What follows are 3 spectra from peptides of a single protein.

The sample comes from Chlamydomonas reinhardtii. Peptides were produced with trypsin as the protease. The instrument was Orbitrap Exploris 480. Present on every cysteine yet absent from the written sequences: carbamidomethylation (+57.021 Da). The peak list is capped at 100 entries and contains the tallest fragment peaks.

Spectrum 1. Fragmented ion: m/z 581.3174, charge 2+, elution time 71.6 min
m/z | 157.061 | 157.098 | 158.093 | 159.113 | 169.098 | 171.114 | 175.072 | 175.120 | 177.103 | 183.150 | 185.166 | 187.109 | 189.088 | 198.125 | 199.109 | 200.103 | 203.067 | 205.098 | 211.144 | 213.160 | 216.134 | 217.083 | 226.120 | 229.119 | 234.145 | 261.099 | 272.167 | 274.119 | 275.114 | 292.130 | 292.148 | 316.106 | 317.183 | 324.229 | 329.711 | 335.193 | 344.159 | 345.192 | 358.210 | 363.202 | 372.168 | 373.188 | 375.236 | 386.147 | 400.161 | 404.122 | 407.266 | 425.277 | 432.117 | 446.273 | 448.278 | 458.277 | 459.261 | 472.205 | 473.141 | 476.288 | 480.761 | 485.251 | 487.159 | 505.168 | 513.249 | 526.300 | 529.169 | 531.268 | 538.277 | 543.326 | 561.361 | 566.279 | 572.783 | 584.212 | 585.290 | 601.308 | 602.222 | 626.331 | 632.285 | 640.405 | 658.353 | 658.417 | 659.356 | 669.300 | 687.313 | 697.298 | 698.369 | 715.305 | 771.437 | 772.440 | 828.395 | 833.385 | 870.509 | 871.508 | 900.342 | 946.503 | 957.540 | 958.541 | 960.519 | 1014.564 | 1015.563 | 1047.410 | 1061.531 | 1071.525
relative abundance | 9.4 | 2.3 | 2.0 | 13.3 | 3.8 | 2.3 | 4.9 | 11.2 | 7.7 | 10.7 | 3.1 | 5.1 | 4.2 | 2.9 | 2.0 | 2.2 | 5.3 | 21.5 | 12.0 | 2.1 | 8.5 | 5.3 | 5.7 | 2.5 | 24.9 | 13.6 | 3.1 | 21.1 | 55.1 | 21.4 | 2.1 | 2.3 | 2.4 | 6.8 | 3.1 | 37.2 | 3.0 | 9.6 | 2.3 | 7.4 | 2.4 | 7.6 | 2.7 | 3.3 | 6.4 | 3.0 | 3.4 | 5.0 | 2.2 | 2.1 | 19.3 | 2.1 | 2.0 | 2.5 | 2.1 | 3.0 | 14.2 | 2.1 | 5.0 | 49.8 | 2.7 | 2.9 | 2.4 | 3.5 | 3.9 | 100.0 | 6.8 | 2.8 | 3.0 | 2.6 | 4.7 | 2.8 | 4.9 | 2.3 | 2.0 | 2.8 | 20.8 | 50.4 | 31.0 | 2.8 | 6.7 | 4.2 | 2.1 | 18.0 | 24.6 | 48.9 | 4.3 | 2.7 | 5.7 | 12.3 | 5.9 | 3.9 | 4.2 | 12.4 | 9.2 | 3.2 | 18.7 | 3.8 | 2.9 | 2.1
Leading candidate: FGSVLDPASLR - 99%
What each peak is: 175.120 -> y(1) | 375.236 -> y(3) | 446.273 -> y(4) | 543.326 -> y(5) | 272.167 -> y(5)(2+) | 658.353 -> y(6) | 771.437 -> y(7) | 870.509 -> y(8) | 957.540 -> y(9) | 1014.564 -> y(10) | 205.098 -> b(2) | 292.130 -> b(3) | 158.093 -> y(1)-17 | 358.210 -> y(3)-17 | 526.300 -> y(5)-17 | 274.119 -> b(3)-18 | 373.188 -> b(4)-18 | 177.103 -> a(2)

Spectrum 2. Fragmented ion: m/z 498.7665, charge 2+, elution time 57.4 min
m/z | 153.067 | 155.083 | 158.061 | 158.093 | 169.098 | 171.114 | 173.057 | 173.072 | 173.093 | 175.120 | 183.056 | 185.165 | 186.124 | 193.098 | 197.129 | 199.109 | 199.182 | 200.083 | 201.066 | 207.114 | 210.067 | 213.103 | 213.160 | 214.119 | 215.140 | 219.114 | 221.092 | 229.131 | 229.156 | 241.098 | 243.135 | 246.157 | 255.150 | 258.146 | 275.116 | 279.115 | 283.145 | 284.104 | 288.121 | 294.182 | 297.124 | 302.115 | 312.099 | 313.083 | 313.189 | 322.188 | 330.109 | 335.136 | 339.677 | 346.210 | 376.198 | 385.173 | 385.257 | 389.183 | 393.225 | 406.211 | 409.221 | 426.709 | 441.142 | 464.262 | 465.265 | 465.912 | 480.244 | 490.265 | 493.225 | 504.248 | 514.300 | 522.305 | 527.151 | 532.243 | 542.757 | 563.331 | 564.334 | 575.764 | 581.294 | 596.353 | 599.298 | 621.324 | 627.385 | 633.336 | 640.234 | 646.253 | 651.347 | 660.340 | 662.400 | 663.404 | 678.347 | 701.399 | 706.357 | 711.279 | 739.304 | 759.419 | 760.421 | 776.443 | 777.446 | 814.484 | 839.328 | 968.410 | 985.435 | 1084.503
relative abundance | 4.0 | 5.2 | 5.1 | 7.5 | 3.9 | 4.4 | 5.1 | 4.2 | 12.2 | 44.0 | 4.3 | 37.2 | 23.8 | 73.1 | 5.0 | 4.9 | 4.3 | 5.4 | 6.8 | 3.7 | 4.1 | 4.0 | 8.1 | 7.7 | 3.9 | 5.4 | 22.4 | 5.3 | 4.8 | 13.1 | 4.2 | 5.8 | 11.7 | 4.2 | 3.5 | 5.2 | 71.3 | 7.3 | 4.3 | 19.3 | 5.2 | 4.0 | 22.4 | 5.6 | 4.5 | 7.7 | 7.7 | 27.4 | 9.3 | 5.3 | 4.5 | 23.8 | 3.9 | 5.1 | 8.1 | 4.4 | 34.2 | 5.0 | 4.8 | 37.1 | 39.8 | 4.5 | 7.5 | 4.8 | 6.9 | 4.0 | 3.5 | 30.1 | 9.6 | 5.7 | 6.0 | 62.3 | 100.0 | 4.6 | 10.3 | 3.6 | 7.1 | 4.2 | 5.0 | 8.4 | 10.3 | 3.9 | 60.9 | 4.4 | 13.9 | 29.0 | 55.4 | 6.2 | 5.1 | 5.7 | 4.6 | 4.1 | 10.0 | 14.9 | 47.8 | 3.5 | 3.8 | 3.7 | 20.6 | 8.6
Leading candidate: GYNVVAFAR - 99%
What each peak is: 175.120 -> y(1) | 246.157 -> y(2) | 393.225 -> y(3) | 464.262 -> y(4) | 563.331 -> y(5) | 662.400 -> y(6) | 776.443 -> y(7) | 221.092 -> b(2) | 335.136 -> b(3) | 158.093 -> y(1)-17 | 229.131 -> y(2)-17 | 376.198 -> y(3)-17 | 759.419 -> y(7)-17 | 193.098 -> a(2) | 313.189 -> internal NVV

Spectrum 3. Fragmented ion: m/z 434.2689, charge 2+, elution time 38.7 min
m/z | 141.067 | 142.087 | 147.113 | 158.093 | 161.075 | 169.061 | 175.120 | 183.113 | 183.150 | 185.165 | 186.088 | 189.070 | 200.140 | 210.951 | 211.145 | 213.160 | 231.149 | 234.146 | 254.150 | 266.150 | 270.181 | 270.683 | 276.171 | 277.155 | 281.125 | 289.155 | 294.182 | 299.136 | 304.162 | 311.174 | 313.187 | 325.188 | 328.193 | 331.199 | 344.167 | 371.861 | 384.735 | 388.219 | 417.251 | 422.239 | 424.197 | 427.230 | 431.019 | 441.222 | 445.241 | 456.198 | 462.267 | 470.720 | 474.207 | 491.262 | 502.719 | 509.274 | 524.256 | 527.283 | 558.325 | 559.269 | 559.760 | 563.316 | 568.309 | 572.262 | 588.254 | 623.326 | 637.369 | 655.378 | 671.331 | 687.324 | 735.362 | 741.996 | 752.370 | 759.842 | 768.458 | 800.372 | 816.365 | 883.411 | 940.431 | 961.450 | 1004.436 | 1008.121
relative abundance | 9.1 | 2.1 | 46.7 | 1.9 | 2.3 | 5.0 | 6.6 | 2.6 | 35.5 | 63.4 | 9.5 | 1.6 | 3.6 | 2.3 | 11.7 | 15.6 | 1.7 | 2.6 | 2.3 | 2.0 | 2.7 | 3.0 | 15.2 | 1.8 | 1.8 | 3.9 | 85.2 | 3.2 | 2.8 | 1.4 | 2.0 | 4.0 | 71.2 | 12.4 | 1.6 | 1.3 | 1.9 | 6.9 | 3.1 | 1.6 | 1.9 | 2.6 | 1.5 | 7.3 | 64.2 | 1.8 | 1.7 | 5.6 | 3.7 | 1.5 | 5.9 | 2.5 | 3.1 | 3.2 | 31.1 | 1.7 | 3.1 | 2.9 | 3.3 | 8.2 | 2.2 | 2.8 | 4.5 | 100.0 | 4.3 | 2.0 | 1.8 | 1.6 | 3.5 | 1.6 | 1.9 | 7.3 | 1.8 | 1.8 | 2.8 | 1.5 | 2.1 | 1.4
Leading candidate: VLPIGGPSK - 99%
What each peak is: 147.113 -> y(1) | 234.146 -> y(2) | 331.199 -> y(3) | 388.219 -> y(4) | 445.241 -> y(5) | 558.325 -> y(6) | 655.378 -> y(7) | 328.193 -> y(7)(2+) | 768.458 -> y(8) | 384.735 -> y(8)(2+) | 213.160 -> b(2) | 313.187 -> y(3)-18 | 427.230 -> y(5)-18 | 637.369 -> y(7)-18 | 185.165 -> a(2) | 183.150 -> internal LP-28 | 211.145 -> internal LP | 299.136 -> internal GGPS | 325.188 -> internal PIGG | 422.239 -> internal PIGGP | 509.274 -> internal PIGGPS

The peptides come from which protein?
Divinyl chlorophyllide a 8-vinyl-reductase, chloroplastic (CHLRE_01g042800v5, A8HMQ3).

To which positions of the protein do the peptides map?
GYNVVAFAR (108-116), FGSVLDPASLR (141-151), VLPIGGPSK (294-302).

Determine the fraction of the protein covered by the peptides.
7% coverage, from 29 of 415 residues.